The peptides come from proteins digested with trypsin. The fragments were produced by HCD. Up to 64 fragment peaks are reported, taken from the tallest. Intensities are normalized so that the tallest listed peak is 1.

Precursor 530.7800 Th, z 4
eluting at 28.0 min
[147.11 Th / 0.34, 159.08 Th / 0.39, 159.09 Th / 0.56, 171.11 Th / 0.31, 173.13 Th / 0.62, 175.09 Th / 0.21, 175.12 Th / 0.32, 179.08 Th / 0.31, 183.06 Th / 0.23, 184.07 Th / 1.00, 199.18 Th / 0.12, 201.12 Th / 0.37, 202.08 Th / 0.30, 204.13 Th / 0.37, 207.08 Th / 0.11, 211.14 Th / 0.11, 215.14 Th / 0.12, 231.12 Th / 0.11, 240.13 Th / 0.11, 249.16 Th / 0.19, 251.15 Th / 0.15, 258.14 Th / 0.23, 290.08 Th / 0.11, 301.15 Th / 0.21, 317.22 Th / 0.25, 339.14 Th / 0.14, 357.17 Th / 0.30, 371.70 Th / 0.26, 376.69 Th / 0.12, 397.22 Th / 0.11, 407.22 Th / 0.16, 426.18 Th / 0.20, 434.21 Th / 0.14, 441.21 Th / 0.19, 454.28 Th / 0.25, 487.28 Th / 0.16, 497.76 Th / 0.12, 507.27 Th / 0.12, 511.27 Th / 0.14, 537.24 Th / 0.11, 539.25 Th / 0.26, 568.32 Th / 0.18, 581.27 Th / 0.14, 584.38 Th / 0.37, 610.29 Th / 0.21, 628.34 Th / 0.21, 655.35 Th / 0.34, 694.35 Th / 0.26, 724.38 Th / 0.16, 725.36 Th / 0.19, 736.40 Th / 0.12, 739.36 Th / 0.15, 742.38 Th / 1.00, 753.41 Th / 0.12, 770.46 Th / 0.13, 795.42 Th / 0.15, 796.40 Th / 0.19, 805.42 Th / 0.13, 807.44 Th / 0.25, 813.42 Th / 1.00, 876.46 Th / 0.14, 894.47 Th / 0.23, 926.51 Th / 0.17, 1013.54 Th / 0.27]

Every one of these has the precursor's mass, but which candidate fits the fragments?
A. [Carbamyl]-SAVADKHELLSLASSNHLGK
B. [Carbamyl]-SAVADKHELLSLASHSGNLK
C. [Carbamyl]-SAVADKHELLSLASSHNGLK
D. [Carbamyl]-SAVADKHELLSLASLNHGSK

A, namely [Carbamyl]-SAVADKHELLSLASSNHLGK. The matched b and y ions number 18 for A, 14 for B, 16 for C and 14 for D.

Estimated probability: 0.90
Fragment ions:
184.07  b2-H2O
742.38  y7
813.42  y8
173.13  internal-LS-CO
159.08  internal-AS
201.12  internal-LS
204.13  y2
655.35  y6
147.11  y1
171.11  internal-AV
202.08  b2
1013.54  y10
371.70  y7++
317.22  y3
454.28  y4
301.15  b3
426.18  internal-SSNH
441.21  b8++
796.40  y8-NH3
725.36  y7-NH3
568.32  y5
926.51  y9
724.38  y7-H2O
407.22  y8++
795.42  y8-H2O
251.15  internal-HL
339.14  internal-SNH
376.69  b7++
753.41  y14++
507.27  y10++